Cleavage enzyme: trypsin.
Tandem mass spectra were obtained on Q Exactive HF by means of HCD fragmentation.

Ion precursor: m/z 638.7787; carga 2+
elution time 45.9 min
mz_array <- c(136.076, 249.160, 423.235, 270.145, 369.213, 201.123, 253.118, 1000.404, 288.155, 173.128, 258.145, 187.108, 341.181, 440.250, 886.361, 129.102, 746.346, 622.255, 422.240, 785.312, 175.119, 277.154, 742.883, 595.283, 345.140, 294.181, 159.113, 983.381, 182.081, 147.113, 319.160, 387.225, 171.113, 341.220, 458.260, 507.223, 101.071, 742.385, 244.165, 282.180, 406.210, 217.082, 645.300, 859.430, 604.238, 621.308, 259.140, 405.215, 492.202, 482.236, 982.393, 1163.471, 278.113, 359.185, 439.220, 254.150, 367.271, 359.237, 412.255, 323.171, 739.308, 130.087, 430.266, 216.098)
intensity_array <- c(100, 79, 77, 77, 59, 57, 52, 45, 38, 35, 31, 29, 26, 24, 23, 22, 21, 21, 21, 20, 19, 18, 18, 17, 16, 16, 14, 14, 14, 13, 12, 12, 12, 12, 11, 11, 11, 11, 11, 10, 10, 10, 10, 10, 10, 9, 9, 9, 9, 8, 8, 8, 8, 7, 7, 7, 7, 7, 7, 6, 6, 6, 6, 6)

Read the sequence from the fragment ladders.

The 2+ precursor at m/z 638.7787 corresponds to a neutral mass of 1275.543 Da.

Reading from the C-terminal end, the y series starts at water plus a proton (19.018):
y1 147.113: +128.095 = K
y3 319.160: +172.047 = possibly D + G (order not shown)
y5 507.223: +188.063 = possibly G + M, or S + T (order not shown)
y6 622.255: +115.032 = a gap consistent with D
y7 785.312: +163.057 = Y
y8 886.361: +101.049 = T
y9 1000.404: +114.043 = N
y10 1163.471: +163.067 = Y
The whole peptide (MH+) lies 113.08 above the last y ion, matching L/I

The steps fix LYNTY[115.032][188.063][172.047]K, where a mass stands for residues that they leave open. I and L are not distinguished.

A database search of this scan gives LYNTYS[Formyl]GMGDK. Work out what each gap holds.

115.032 = S[Formyl] (calculated 115.027)
188.063 = GM (calculated 188.062)
172.047 = GD (calculated 172.048)
Calculated mass 1275.544 Da; observed 1275.543 Da.

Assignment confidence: fairly high, 90%
Peak annotations: 147.11 y1+, 319.16 y3+, 507.22 y5+, 622.26 y6+, 785.31 y7+, 886.36 y8+, 1000.40 y9+, 1163.47 y10+, 277.15 b2+, 129.10 y1-H2O+, 130.09 y1-NH3+, 604.24 y6-H2O+, 982.39 y9-H2O+, 983.38 y9-NH3+, 249.16 a2+, 136.08 imm Y